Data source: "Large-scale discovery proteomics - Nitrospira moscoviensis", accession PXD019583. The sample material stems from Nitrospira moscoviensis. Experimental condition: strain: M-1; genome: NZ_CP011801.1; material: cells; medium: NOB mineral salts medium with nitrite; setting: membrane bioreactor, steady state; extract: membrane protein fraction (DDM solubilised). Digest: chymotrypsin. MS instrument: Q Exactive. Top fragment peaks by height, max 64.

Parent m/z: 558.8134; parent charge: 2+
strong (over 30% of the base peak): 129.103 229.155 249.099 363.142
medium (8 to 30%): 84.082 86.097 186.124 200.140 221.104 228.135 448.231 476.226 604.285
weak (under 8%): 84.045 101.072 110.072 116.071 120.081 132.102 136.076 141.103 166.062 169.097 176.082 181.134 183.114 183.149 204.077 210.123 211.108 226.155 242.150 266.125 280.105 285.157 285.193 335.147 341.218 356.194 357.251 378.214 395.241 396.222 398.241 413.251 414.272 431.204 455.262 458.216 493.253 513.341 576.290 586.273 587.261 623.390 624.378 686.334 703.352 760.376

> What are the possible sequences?
(pyro)-QHNIQVGKPL
Certainty: 0.99

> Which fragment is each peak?
132.10 -> y1 +L | 229.16 -> y2 +P | 357.25 -> y3 +K | 414.27 -> y4 +G | 513.34 -> y5 +V | 249.10 -> b2 +(pyro)-QH | 363.14 -> b3 +N | 476.23 -> b4 +I | 604.29 -> b5 +Q | 703.35 -> b6 +V | 760.38 -> b7 +G | 624.38 -> y6-NH3 | 458.22 -> b4-H2O | 586.27 -> b5-H2O | 587.26 -> b5-NH3 | 686.33 -> b6-NH3 | 84.05 -> a1 | 221.10 -> a2 | 335.15 -> a3 | 448.23 -> a4 | 576.29 -> a5 | 186.12 -> int(GK) | 200.14 -> int(NI-CO) | 226.16 -> int(KP) | 228.14 -> int(NI) | 242.15 -> int(IQ) | 285.16 -> int(QVG) | 285.19 -> int(VGK) | 341.22 -> int(IQV) | 356.19 -> int(NIQ) | 398.24 -> int(IQVG) | 413.25 -> int(QVGK) | 455.26 -> int(NIQV) | 493.25 -> int(HNIQ) | 84.08 -> immonium K-NH3 | 86.10 -> immonium L/I | 101.07 -> immonium Q | 110.07 -> immonium H